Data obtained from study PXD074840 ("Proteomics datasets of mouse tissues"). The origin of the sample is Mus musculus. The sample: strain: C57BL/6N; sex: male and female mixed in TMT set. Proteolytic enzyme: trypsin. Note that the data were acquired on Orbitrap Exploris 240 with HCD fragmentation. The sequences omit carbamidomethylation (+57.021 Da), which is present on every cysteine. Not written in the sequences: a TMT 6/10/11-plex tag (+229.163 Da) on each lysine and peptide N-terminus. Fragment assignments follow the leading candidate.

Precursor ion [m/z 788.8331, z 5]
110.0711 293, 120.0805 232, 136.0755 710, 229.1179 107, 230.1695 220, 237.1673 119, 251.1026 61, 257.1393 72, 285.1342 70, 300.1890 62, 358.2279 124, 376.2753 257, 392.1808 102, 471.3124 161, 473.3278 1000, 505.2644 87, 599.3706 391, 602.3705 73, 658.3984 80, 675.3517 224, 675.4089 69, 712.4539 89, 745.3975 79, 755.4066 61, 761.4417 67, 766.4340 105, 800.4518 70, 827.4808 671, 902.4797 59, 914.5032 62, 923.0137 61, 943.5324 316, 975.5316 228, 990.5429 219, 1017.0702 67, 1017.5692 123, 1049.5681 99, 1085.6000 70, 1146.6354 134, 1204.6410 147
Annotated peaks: 376.2753 y1, 473.3278 y2, 237.1673 y2^2, 1146.6354 y8, 975.5316 y13^2, 745.3975 y15^3, 358.2279 b1, 471.3124 b2, 599.3706 b3, 712.4539 b4, 827.4808 b5, 990.5429 b6, 1204.6410 b8, 943.5324 y13-64^2, 229.1179 int LD, 257.1393 int HF-28, 285.1342 int HF, 392.1808 int LDY, 505.2644 int DLYL, 110.0711 imm H, 120.0805 imm F, 136.0755 imm Y, 230.1695 cleaved tag
Putative peptide: QLQLDYVDLYLIHFPMAM[Oxidation]KPGENYLPK (prob. 50%) / QLQLDYVDLYLIHFPM[Oxidation]AMKPGENYLPK (prob. 50%)
The doubt is over which residue is modified.
From protein: Estradiol 17 beta-dehydrogenase 5 (Akr1c6, P70694)
Residues: 105-131
Species: Mus musculus